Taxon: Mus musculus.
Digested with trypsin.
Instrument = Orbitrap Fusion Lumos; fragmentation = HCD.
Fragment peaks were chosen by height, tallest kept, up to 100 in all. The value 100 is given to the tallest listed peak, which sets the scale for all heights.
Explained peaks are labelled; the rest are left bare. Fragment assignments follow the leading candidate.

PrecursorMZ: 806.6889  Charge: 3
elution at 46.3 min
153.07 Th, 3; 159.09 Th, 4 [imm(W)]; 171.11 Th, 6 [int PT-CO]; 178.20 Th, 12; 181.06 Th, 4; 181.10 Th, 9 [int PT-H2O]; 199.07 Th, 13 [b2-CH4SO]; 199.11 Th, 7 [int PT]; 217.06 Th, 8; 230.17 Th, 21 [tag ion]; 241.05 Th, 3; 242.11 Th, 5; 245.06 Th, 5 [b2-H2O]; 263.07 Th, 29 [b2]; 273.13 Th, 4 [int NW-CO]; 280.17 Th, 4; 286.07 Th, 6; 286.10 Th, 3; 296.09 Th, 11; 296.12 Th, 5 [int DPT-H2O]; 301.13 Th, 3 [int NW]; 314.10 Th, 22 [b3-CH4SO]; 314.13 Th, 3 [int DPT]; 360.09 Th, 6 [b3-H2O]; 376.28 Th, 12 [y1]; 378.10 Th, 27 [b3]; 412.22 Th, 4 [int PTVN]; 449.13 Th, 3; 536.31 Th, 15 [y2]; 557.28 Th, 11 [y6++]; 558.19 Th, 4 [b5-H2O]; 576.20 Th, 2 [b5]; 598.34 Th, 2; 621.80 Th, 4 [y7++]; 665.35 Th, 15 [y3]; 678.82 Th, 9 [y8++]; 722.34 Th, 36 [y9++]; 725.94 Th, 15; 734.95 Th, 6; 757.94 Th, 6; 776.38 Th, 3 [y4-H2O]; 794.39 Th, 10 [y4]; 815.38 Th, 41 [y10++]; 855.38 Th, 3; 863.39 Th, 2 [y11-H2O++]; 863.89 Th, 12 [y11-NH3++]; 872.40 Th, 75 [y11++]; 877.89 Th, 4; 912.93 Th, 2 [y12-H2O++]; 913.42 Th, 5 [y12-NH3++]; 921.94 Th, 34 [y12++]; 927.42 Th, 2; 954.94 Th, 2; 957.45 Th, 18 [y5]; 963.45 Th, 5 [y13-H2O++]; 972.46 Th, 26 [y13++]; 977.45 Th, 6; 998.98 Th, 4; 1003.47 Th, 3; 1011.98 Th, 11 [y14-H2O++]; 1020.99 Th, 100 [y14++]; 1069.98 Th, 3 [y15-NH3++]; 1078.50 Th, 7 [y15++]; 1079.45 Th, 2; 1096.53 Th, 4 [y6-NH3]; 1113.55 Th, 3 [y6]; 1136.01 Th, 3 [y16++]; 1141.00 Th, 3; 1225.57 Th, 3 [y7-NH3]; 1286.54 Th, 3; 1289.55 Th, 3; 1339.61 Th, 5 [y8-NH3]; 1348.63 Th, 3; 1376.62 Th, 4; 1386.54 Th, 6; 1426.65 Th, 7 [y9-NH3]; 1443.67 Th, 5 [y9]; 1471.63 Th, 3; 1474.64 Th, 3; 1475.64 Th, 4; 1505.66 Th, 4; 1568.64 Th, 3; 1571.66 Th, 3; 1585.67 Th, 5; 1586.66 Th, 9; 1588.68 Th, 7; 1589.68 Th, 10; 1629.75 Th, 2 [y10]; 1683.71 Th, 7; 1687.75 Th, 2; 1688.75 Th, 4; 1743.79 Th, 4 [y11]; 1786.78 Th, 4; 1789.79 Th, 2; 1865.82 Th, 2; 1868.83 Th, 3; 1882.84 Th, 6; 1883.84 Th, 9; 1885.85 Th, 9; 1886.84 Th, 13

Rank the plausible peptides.
M[Oxidation]DDPTVNWSNERYEEC[Carbamidomethyl]K[TMT6plex] - 99%